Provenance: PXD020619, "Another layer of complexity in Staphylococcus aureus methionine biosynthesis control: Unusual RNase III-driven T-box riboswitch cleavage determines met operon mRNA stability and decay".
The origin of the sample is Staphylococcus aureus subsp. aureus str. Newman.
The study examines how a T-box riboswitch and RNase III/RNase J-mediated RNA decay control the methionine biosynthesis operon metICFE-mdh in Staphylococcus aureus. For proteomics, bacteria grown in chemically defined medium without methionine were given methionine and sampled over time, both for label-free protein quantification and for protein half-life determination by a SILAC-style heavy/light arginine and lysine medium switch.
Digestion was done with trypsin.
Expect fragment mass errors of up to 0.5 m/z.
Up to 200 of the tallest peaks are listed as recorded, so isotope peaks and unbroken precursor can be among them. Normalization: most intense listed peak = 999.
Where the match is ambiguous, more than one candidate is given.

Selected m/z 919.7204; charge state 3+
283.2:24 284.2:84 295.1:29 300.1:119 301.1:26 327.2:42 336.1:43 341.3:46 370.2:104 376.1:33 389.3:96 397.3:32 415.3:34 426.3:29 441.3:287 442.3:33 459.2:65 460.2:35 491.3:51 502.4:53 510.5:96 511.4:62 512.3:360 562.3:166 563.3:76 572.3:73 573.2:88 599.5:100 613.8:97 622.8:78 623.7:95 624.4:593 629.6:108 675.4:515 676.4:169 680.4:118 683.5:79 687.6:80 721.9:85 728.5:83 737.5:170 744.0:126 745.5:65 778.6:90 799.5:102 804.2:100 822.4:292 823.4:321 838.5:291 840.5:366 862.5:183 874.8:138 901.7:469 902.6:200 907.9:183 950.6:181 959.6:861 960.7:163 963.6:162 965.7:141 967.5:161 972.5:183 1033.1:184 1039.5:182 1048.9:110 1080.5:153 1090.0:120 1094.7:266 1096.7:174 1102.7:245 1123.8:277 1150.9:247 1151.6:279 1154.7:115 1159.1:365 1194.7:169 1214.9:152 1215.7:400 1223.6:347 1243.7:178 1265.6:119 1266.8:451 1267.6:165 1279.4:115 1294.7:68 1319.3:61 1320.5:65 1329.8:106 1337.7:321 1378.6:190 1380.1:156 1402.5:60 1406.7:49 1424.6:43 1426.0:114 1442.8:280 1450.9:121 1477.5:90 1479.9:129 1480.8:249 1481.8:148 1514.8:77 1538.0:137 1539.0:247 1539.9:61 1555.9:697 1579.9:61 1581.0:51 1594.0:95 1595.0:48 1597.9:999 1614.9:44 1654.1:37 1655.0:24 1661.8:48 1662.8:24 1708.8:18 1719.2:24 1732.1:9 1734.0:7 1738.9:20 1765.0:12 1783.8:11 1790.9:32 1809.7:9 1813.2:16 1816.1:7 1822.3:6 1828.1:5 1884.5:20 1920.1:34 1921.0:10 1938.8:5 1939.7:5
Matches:
1) GMFNETC(cam)PSFDDIFEEYYAAGQR(+10), 99%
Modified residues: carbamidomethylation on C7 and a heavy SILAC label on R23
Elemental formula: C115[13C]6H167N25[15N]4O41S2
Theoretical neutral mass: 2756.1398 Da
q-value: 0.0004
Species: Staphylococcus aureus
Precursor neutral mass: 2756.139 Da
Order not fixed by the main ion series: G1-F3, P8-I13, G21-R23
Peak labels: 336.1 = b(3), 370.2 = y(3), 441.3 = y(4), 442.3 = y(4) iso1, 512.3 = y(5), 562.3 = b(5)-NH3, 563.3 = b(5)-NH3 iso1, 675.4 = y(6), 676.4 = y(6) iso1, 680.4 = b(6), 822.4 = b(7)-H2O or b(14)-H2O++, 823.4 = b(7)-NH3, 838.5 = y(7), 840.5 = b(7), 959.6 = y(16)++, 967.5 = y(8), 1033.1 = b(17)-H2O++, 1039.5 = y(17)++, 1090.0 = y(18)++, 1154.7 = y(19)++, 1159.1 = b(19)++, 1194.7 = b(20)++, 1243.7 = y(10), 1514.8 = b(13), 1661.8 = b(14), 1662.8 = b(14) iso1